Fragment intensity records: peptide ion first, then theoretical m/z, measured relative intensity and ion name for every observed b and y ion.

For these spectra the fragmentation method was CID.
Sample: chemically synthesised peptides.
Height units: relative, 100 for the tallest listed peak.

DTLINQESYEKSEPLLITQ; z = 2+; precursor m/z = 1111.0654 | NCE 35
productMz: 330.166 | height: 2 | assignment: b3
productMz: 361.208 | height: 1 | assignment: y3
productMz: 443.250 | height: 2 | assignment: b4
productMz: 474.292 | height: 3 | assignment: y4
productMz: 514.803 | height: 1 | assignment: y9 2+
productMz: 557.293 | height: 3 | assignment: b5
productMz: 587.376 | height: 1 | assignment: y5
productMz: 660.856 | height: 3 | assignment: y11 2+
productMz: 661.317 | height: 3 | assignment: b11 2+
productMz: 684.429 | height: 20 | assignment: y6
productMz: 685.352 | height: 11 | assignment: b6
productMz: 704.372 | height: 2 | assignment: y12 2+
productMz: 769.354 | height: 5 | assignment: b13 2+
productMz: 813.472 | height: 4 | assignment: y7
productMz: 814.394 | height: 1 | assignment: b7
productMz: 817.881 | height: 4 | assignment: b14 2+
productMz: 874.423 | height: 7 | assignment: b15 2+
productMz: 889.944 | height: 1 | assignment: y15 2+
productMz: 900.504 | height: 6 | assignment: y8
productMz: 901.426 | height: 4 | assignment: b8
productMz: 930.965 | height: 29 | assignment: b16 2+
productMz: 946.486 | height: 9 | assignment: y16 2+
productMz: 987.507 | height: 21 | assignment: b17 2+
productMz: 1003.028 | height: 6 | assignment: y17 2+
productMz: 1028.599 | height: 70 | assignment: y9
productMz: 1038.031 | height: 100 | assignment: b18 2+
productMz: 1053.552 | height: 31 | assignment: y18 2+
productMz: 1064.490 | height: 7 | assignment: b9
productMz: 1157.641 | height: 8 | assignment: y10
productMz: 1193.532 | height: 9 | assignment: b10
productMz: 1320.705 | height: 24 | assignment: y11
productMz: 1321.627 | height: 8 | assignment: b11
productMz: 1407.737 | height: 6 | assignment: y12
productMz: 1408.659 | height: 4 | assignment: b12
productMz: 1536.779 | height: 49 | assignment: y13
productMz: 1537.702 | height: 19 | assignment: b13
productMz: 1634.754 | height: 1 | assignment: b14
productMz: 1664.838 | height: 1 | assignment: y14
productMz: 1747.839 | height: 2 | assignment: b15
productMz: 1778.881 | height: 2 | assignment: y15
productMz: 1860.923 | height: 2 | assignment: b16

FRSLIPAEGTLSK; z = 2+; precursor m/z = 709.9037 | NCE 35
productMz: 234.145 | height: 8 | assignment: y2
productMz: 304.177 | height: 5 | assignment: b2
productMz: 347.229 | height: 5 | assignment: y3
productMz: 353.193 | height: 2 | assignment: y7 2+
productMz: 357.719 | height: 1 | assignment: b6 2+
productMz: 391.209 | height: 3 | assignment: b3
productMz: 393.237 | height: 1 | assignment: b7 2+
productMz: 448.277 | height: 6 | assignment: y4
productMz: 457.758 | height: 3 | assignment: b8 2+
productMz: 458.261 | height: 8 | assignment: y9 2+
productMz: 486.269 | height: 4 | assignment: b9 2+
productMz: 504.293 | height: 4 | assignment: b4
productMz: 505.298 | height: 26 | assignment: y5
productMz: 514.803 | height: 6 | assignment: y10 2+
productMz: 536.793 | height: 13 | assignment: b10 2+
productMz: 558.319 | height: 2 | assignment: y11 2+
productMz: 593.335 | height: 5 | assignment: b11 2+
productMz: 617.377 | height: 100 | assignment: b5
productMz: 634.341 | height: 11 | assignment: y6
productMz: 636.370 | height: 5 | assignment: y12 2+
productMz: 636.851 | height: 9 | assignment: b12 2+
productMz: 705.378 | height: 1 | assignment: y7
productMz: 714.430 | height: 3 | assignment: b6
productMz: 785.467 | height: 12 | assignment: b7
productMz: 802.430 | height: 77 | assignment: y8
productMz: 914.509 | height: 36 | assignment: b8
productMz: 915.515 | height: 19 | assignment: y9
productMz: 971.531 | height: 8 | assignment: b9
productMz: 1028.599 | height: 10 | assignment: y10
productMz: 1072.579 | height: 17 | assignment: b10
productMz: 1115.631 | height: 15 | assignment: y11
productMz: 1185.663 | height: 30 | assignment: b11
productMz: 1271.732 | height: 5 | assignment: y12
productMz: 1272.695 | height: 37 | assignment: b12

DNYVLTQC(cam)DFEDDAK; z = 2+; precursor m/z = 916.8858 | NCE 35
productMz: 333.177 | height: 3 | assignment: y3
productMz: 393.140 | height: 28 | assignment: b3
productMz: 420.175 | height: 1 | assignment: y7 2+
productMz: 448.204 | height: 8 | assignment: y4
productMz: 492.209 | height: 32 | assignment: b4
productMz: 577.246 | height: 11 | assignment: y5
productMz: 605.293 | height: 26 | assignment: b5
productMz: 671.285 | height: 8 | assignment: y11 2+
productMz: 706.341 | height: 13 | assignment: b6
productMz: 720.819 | height: 7 | assignment: y12 2+
productMz: 724.315 | height: 10 | assignment: y6
productMz: 802.351 | height: 23 | assignment: y13 2+
productMz: 834.399 | height: 10 | assignment: b7
productMz: 839.342 | height: 16 | assignment: y7
productMz: 859.372 | height: 3 | assignment: y14 2+
productMz: 994.430 | height: 6 | assignment: b8
productMz: 999.372 | height: 57 | assignment: y8
productMz: 1109.457 | height: 8 | assignment: b9
productMz: 1127.431 | height: 39 | assignment: y9
productMz: 1228.479 | height: 100 | assignment: y10
productMz: 1256.525 | height: 5 | assignment: b10
productMz: 1341.563 | height: 89 | assignment: y11
productMz: 1385.568 | height: 9 | assignment: b11
productMz: 1440.631 | height: 21 | assignment: y12
productMz: 1500.595 | height: 5 | assignment: b12
productMz: 1603.694 | height: 1 | assignment: y13
productMz: 1615.622 | height: 5 | assignment: b13
productMz: 1686.659 | height: 5 | assignment: b14

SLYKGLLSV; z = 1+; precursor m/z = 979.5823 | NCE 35
productMz: 318.202 | height: 1 | assignment: y3
productMz: 364.187 | height: 4 | assignment: b3
productMz: 431.286 | height: 1 | assignment: y4
productMz: 488.308 | height: 1 | assignment: y5
productMz: 492.282 | height: 3 | assignment: b4
productMz: 549.303 | height: 5 | assignment: b5
productMz: 616.403 | height: 18 | assignment: y6
productMz: 662.387 | height: 48 | assignment: b6
productMz: 775.471 | height: 100 | assignment: b7
productMz: 779.466 | height: 16 | assignment: y7
productMz: 862.503 | height: 52 | assignment: b8
productMz: 892.550 | height: 1 | assignment: y8

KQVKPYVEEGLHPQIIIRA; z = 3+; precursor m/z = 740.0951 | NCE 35
productMz: 246.156 | height: 2 | assignment: y2
productMz: 257.161 | height: 2 | assignment: b2
productMz: 291.192 | height: 1 | assignment: b5 2+
productMz: 356.229 | height: 6 | assignment: b3
productMz: 357.237 | height: 2 | assignment: y6 2+
productMz: 359.240 | height: 2 | assignment: y3
productMz: 372.724 | height: 1 | assignment: b6 2+
productMz: 405.763 | height: 4 | assignment: y7 2+
productMz: 422.258 | height: 1 | assignment: b7 2+
productMz: 472.324 | height: 4 | assignment: y4
productMz: 474.293 | height: 9 | assignment: y8 2+
productMz: 484.324 | height: 11 | assignment: b4
productMz: 486.779 | height: 1 | assignment: b8 2+
productMz: 551.301 | height: 1 | assignment: b9 2+
productMz: 559.346 | height: 14 | assignment: y10 2+
productMz: 581.377 | height: 2 | assignment: b5
productMz: 585.408 | height: 7 | assignment: y5
productMz: 623.867 | height: 10 | assignment: y11 2+
productMz: 636.353 | height: 4 | assignment: b11 2+
productMz: 688.388 | height: 11 | assignment: y12 2+
productMz: 704.883 | height: 33 | assignment: b12 2+
productMz: 713.467 | height: 31 | assignment: y6
productMz: 744.440 | height: 1 | assignment: b6
productMz: 753.409 | height: 3 | assignment: b13 2+
productMz: 810.520 | height: 74 | assignment: y7
productMz: 817.438 | height: 4 | assignment: b14 2+
productMz: 819.454 | height: 9 | assignment: y14 2+
productMz: 843.509 | height: 5 | assignment: b7
productMz: 867.981 | height: 100 | assignment: y15 2+
productMz: 873.981 | height: 5 | assignment: b15 2+
productMz: 932.028 | height: 32 | assignment: y16 2+
productMz: 947.578 | height: 12 | assignment: y8
productMz: 972.551 | height: 8 | assignment: b8
productMz: 981.562 | height: 37 | assignment: y17 2+
productMz: 987.065 | height: 4 | assignment: b17 2+
productMz: 1045.591 | height: 7 | assignment: y18 2+
productMz: 1060.663 | height: 2 | assignment: y9
productMz: 1101.594 | height: 5 | assignment: b9
productMz: 1117.684 | height: 3 | assignment: y10
productMz: 1158.615 | height: 2 | assignment: b10
productMz: 1246.727 | height: 1 | assignment: y11
productMz: 1271.699 | height: 8 | assignment: b11
productMz: 1375.769 | height: 1 | assignment: y12
productMz: 1408.758 | height: 2 | assignment: b12
productMz: 1474.838 | height: 1 | assignment: y13
productMz: 1637.901 | height: 1 | assignment: y14

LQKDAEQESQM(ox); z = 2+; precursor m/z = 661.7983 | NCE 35
productMz: 242.150 | height: 37 | assignment: b2
productMz: 294.112 | height: 13 | assignment: y2
productMz: 381.144 | height: 49 | assignment: y3
productMz: 485.272 | height: 34 | assignment: b4
productMz: 510.186 | height: 57 | assignment: y4
productMz: 515.246 | height: 4 | assignment: b9 2+
productMz: 556.309 | height: 34 | assignment: b5
productMz: 579.275 | height: 67 | assignment: b10 2+
productMz: 605.256 | height: 28 | assignment: y10 2+
productMz: 638.245 | height: 66 | assignment: y5
productMz: 685.352 | height: 78 | assignment: b6
productMz: 767.288 | height: 16 | assignment: y6
productMz: 813.410 | height: 40 | assignment: b7
productMz: 838.325 | height: 31 | assignment: y7
productMz: 942.453 | height: 77 | assignment: b8
productMz: 953.352 | height: 22 | assignment: y8
productMz: 1029.485 | height: 35 | assignment: b9
productMz: 1081.447 | height: 53 | assignment: y9
productMz: 1157.543 | height: 100 | assignment: b10

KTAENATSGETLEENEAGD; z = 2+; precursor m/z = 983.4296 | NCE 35
productMz: 301.187 | height: 2 | assignment: b3
productMz: 391.146 | height: 7 | assignment: y4
productMz: 430.230 | height: 10 | assignment: b4
productMz: 495.230 | height: 1 | assignment: b10 2+
productMz: 505.189 | height: 18 | assignment: y5
productMz: 544.273 | height: 8 | assignment: b5
productMz: 602.296 | height: 2 | assignment: b12 2+
productMz: 615.310 | height: 38 | assignment: b6
productMz: 634.231 | height: 30 | assignment: y6
productMz: 666.818 | height: 2 | assignment: b13 2+
productMz: 716.357 | height: 73 | assignment: b7
productMz: 731.339 | height: 7 | assignment: b14 2+
productMz: 763.274 | height: 63 | assignment: y7
productMz: 788.360 | height: 19 | assignment: b15 2+
productMz: 803.389 | height: 56 | assignment: b8
productMz: 852.882 | height: 96 | assignment: b16 2+
productMz: 860.411 | height: 20 | assignment: b9
productMz: 876.358 | height: 49 | assignment: y8
productMz: 888.400 | height: 100 | assignment: b17 2+
productMz: 916.911 | height: 32 | assignment: b18 2+
productMz: 989.453 | height: 38 | assignment: b10

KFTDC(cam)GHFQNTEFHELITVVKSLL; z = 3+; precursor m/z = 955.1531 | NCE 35
productMz: 276.171 | height: 1 | assignment: b2
productMz: 329.729 | height: 1 | assignment: y6 2+
productMz: 332.218 | height: 1 | assignment: y3
productMz: 355.152 | height: 1 | assignment: b6 2+
productMz: 377.218 | height: 3 | assignment: b3
productMz: 380.252 | height: 1 | assignment: y7 2+
productMz: 460.313 | height: 6 | assignment: y4
productMz: 492.245 | height: 9 | assignment: b4
productMz: 493.336 | height: 2 | assignment: y9 2+
productMz: 497.216 | height: 2 | assignment: b8 2+
productMz: 559.381 | height: 8 | assignment: y5
productMz: 561.245 | height: 2 | assignment: b9 2+
productMz: 618.267 | height: 2 | assignment: b10 2+
productMz: 626.387 | height: 3 | assignment: y11 2+
productMz: 652.276 | height: 2 | assignment: b5
productMz: 658.450 | height: 4 | assignment: y6
productMz: 668.791 | height: 2 | assignment: b11 2+
productMz: 699.921 | height: 3 | assignment: y12 2+
productMz: 709.297 | height: 3 | assignment: b6
productMz: 733.312 | height: 4 | assignment: b12 2+
productMz: 759.497 | height: 11 | assignment: y7
productMz: 764.443 | height: 3 | assignment: y13 2+
productMz: 806.846 | height: 10 | assignment: b13 2+
productMz: 846.356 | height: 7 | assignment: b7
productMz: 871.988 | height: 5 | assignment: y15 2+
productMz: 872.582 | height: 13 | assignment: y8
productMz: 875.376 | height: 13 | assignment: b14 2+
productMz: 936.017 | height: 6 | assignment: y16 2+
productMz: 939.897 | height: 16 | assignment: b15 2+
productMz: 985.666 | height: 5 | assignment: y9
productMz: 993.425 | height: 3 | assignment: b8
productMz: 996.439 | height: 21 | assignment: b16 2+
productMz: 1009.552 | height: 5 | assignment: y17 2+
productMz: 1052.981 | height: 43 | assignment: b17 2+
productMz: 1078.081 | height: 3 | assignment: y18 2+
productMz: 1103.505 | height: 17 | assignment: b18 2+
productMz: 1106.592 | height: 3 | assignment: y19 2+
productMz: 1114.708 | height: 7 | assignment: y10
productMz: 1121.483 | height: 6 | assignment: b9
productMz: 1153.039 | height: 46 | assignment: b19 2+
productMz: 1186.607 | height: 19 | assignment: y20 2+
productMz: 1202.573 | height: 100 | assignment: b20 2+
productMz: 1235.526 | height: 5 | assignment: b10
productMz: 1244.120 | height: 18 | assignment: y21 2+
productMz: 1251.767 | height: 4 | assignment: y11
productMz: 1266.621 | height: 11 | assignment: b21 2+
productMz: 1294.644 | height: 6 | assignment: y22 2+
productMz: 1310.137 | height: 6 | assignment: b22 2+
productMz: 1336.574 | height: 2 | assignment: b11
productMz: 1366.679 | height: 6 | assignment: b23 2+
productMz: 1368.178 | height: 4 | assignment: y23 2+
productMz: 1398.836 | height: 3 | assignment: y12
productMz: 1465.616 | height: 4 | assignment: b12
productMz: 1527.878 | height: 1 | assignment: y13
productMz: 1612.685 | height: 2 | assignment: b13
productMz: 1628.926 | height: 1 | assignment: y14
productMz: 1742.969 | height: 1 | assignment: y15
productMz: 1878.786 | height: 1 | assignment: b15